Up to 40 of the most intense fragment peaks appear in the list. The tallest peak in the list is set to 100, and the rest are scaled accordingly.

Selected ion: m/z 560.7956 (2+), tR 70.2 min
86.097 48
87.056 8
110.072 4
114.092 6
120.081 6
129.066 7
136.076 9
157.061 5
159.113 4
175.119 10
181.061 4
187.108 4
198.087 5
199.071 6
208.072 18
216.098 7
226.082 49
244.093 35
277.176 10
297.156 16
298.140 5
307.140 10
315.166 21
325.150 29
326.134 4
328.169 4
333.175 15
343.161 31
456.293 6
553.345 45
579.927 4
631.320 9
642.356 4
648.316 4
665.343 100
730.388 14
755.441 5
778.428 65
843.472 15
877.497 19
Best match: (ac)-NSVLPMVYR (prob. 99%)
Formula: C50H81N13O14S
Precursor mass error: +1.8 ppm
Intensity explained: 71%
Source protein: SCY1-like protein 2 (SCYL2, Q6P3W7)
Observed mass: 1119.577 Da
Order taken from the database: P5-Y8
Ions assigned: 665.343 [y_5]; 778.428 [y_6]; 226.082 [b_2-H2O]; 86.097 [Imm-L/I]; 244.093 [b_2]; 343.161 [b_3]; 325.150 [b_3-H2O]; 315.166 [a_3]; 877.497 [y_7]; 333.175 [y_5++]; 175.119 [y_1]; 136.076 [Imm-Y]; 87.056 [Imm-N]; 216.098 [a_2]; 129.066 [a_1]; 157.061 [b_1]; 326.134 [b_3-NH3]; 187.108 [SV internal]; 328.169 [PMV internal]; 648.316 [y_5-NH3]; 159.113 [SV-CO internal]

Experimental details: Sample source (organism): Homo sapiens. Sample details: strain: A549; material: cells; treatment: TNF-alpha; extract: FLAG-TNF receptor complex pull-down, in-gel digestion; method: SILAC labelling; fraction: 4. Proteins were proteolysed with trypsin. The method of fragmentation was HCD.